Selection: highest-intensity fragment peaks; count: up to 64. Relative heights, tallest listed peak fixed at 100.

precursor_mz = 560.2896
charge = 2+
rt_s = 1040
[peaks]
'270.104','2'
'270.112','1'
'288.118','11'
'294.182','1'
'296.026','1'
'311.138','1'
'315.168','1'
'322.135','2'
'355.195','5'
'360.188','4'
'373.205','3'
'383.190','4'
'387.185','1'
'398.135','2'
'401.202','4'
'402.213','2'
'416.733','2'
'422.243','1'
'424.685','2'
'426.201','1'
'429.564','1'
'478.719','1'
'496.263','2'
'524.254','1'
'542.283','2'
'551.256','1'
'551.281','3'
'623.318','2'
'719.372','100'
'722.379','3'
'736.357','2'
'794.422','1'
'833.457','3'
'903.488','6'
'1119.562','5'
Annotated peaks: {"270.11": "b3-H2O", "288.12": "b3", "294.18": "y2", "360.19": "y6^2", "373.21": "a4", "383.19": "b4-H2O", "401.20": "b4", "416.73": "y7^2", "422.24": "y3", "551.28": "y4", "719.37": "y6", "903.49": "y8", "1119.56": "prec"}
Hits:
  ESAIPAEQFK | almost certain, 99%
Mods: none; Theoretical neutral mass: 1118.5608 Da; Error: +3.4 ppm; Share of listed intensity explained: 79%; Cleavages seen: 6 of 9; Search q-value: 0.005; Source protein: Small ribosomal subunit protein bS1 (rpsA, P0AG69); Residues: 45-54; Protein's organism: Escherichia coli

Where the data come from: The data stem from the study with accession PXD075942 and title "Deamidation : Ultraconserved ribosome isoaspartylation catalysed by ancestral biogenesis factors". The material is from Escherichia coli. Recorded for this sample: dose: 100 ng injected. Proteolysis: trypsin. For these measurements the instrument was timsTOF Pro 2.